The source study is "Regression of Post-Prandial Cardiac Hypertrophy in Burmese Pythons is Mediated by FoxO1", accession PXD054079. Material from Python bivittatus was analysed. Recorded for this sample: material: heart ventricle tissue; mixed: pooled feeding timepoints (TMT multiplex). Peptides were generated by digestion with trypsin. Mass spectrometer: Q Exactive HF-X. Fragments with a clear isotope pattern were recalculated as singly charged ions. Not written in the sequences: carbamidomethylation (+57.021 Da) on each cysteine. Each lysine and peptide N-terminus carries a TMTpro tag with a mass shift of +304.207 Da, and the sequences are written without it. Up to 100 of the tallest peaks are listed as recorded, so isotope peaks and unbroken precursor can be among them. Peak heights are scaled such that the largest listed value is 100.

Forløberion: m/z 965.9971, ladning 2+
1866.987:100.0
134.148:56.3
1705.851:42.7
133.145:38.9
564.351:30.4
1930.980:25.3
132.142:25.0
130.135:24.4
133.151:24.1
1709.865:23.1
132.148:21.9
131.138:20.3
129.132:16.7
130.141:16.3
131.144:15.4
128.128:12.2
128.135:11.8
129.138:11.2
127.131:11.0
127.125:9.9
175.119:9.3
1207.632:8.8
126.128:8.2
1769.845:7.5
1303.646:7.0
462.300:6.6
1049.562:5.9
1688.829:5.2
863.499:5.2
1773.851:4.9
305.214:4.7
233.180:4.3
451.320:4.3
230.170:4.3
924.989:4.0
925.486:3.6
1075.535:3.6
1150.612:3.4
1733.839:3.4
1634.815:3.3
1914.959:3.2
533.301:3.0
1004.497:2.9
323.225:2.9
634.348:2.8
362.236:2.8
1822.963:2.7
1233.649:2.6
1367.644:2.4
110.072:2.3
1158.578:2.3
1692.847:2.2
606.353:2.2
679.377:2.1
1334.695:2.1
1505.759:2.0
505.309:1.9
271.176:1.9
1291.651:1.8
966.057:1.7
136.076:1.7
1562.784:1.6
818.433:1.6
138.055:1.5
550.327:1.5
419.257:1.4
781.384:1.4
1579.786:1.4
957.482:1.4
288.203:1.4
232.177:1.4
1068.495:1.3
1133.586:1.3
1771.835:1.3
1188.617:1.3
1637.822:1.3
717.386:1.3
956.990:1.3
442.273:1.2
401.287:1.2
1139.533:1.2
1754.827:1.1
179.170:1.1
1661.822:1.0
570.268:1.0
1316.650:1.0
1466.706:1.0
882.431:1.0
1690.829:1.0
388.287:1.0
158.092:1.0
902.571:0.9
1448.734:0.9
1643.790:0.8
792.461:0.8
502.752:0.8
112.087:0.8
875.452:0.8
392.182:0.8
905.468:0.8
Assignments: 175.119 y1; 288.203 y2; 401.287 y3; 564.351 y4; 679.377 y5; 792.461 y6; 863.499 y7; 1049.562 y9; 1150.612 y10; 362.236 b1; 419.257 b2; 533.301 b3; 634.348 b4; 781.384 b5; 882.431 b6; 1068.495 b8; 1139.533 b9; 1367.644 b11; 1643.790 b13; 158.092 y1-NH3; 271.176 y2-NH3; 1133.586 y10-NH3; 1233.649 y11-CH4SO; 1334.695 y12-CH4SO; 1448.734 y13-CH4SO; 1505.759 y14-CH4SO; 717.386 b5-CH4SO; 818.433 b6-CH4SO; 875.452 b7-CH4SO; 1004.497 b8-CH4SO; 1075.535 b9-CH4SO; 1188.617 b10-CH4SO; 1303.646 b11-CH4SO; 1466.706 b12-CH4SO; 1579.786 b13-CH4SO; 505.309 a3; 606.353 a4; 956.990 precursor-H2O^2+; 1930.980 precursor; 392.182 int. IDY; 112.087 immonium R-NH3; 136.076 immonium Y; 305.214 whole tag; 126.128 reporter; 127.125 reporter; 127.131 reporter; 128.128 reporter; 128.135 reporter; 129.132 reporter; 129.138 reporter; 130.135 reporter; 130.141 reporter; 131.138 reporter; 131.144 reporter; 132.142 reporter; 132.148 reporter; 133.145 reporter; 133.151 reporter; 134.148 reporter
What it could be:
  GGNTM[Oxidation]TGEAIDYLIR, almost certain
Observed mass: 1929.980 Da